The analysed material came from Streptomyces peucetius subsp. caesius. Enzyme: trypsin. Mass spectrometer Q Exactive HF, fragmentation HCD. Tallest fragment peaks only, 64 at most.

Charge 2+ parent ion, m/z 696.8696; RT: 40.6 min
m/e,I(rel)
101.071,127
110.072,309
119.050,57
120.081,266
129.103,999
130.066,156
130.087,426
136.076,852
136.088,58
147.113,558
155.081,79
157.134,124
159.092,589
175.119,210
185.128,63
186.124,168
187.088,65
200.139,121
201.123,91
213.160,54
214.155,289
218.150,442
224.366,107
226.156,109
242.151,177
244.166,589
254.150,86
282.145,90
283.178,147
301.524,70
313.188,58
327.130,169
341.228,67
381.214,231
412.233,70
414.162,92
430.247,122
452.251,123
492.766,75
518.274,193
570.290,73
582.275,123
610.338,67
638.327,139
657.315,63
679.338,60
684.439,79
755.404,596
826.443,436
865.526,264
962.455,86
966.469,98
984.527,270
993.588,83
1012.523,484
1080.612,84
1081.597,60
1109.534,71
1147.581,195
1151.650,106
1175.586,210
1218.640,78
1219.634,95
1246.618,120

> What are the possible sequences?
ALREGLDAWYAK 99%

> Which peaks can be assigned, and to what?
y1-H2O at 129.103, y1-NH3 at 130.087, Y immonium at 136.076, y1 at 147.113, a2 at 157.134, W immonium at 159.092, b2 at 185.128, y2-H2O at 200.139, y2-NH3 at 201.123, y2 at 218.150, b3 at 341.228, y3 at 381.214, y5 at 638.327, b7 at 755.404, b8 at 826.443, a9 at 984.527, b9 at 1012.523, b10 at 1175.586, b11 at 1246.618

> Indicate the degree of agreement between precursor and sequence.
Since the calculated m/z is 696.8672, the error works out to +3.5 ppm.